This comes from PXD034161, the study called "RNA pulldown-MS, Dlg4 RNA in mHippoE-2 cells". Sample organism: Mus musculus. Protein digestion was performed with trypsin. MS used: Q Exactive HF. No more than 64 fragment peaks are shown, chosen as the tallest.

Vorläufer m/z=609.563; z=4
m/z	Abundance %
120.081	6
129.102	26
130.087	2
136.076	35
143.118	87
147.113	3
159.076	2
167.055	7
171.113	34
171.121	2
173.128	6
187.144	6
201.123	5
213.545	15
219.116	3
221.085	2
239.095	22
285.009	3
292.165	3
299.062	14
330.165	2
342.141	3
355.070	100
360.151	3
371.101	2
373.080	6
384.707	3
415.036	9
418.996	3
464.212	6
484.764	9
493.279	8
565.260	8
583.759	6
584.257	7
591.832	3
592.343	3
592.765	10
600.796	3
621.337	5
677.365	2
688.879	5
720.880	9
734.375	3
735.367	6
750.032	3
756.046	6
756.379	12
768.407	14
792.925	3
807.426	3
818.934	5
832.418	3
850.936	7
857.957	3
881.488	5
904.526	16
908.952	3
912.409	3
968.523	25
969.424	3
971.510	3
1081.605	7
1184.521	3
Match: AVTGYKDPYSGNTISLFQAM[Oxidation]KK, 99%
Intensity explained: 56%
Bond coverage: 13 of 21
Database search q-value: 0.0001
Protein match: Plectin (Plec, Q9QXS1)
Position in protein: 3576-3597
Neutral mass: 2434.223 Da
Residues the ladder does not order: A1-V2, T3-D7, G11-N12, A19-K21
Annotation: 120.081 [F immonium], 129.102 [y(1)-H2O], 130.087 [y(1)-NH3], 136.076 [Y immonium], 143.118 [a(2)], 147.113 [y(1)], 159.076 [internal TG], 171.113 [b(2)], 173.128 [internal VT-CO], 201.123 [internal VT], 292.165 [internal YK], 360.151 [internal SGNT], 384.707 [y(6) 2+], 464.212 [internal GYKD], 484.764 [y(8) 2+], 493.279 [y(4)], 591.832 [y(10) 2+], 621.337 [y(5)], 677.365 [y(12) 2+], 688.879 [y(13)-CH4SO 2+], 720.880 [y(13) 2+], 735.367 [b(7)], 768.407 [y(6)], 818.934 [y(15)-CH4SO 2+], 832.418 [b(8)], 850.936 [y(15) 2+], 881.488 [y(7)], 904.526 [y(8)-CH4SO], 968.523 [y(8)], 1081.605 [y(9)]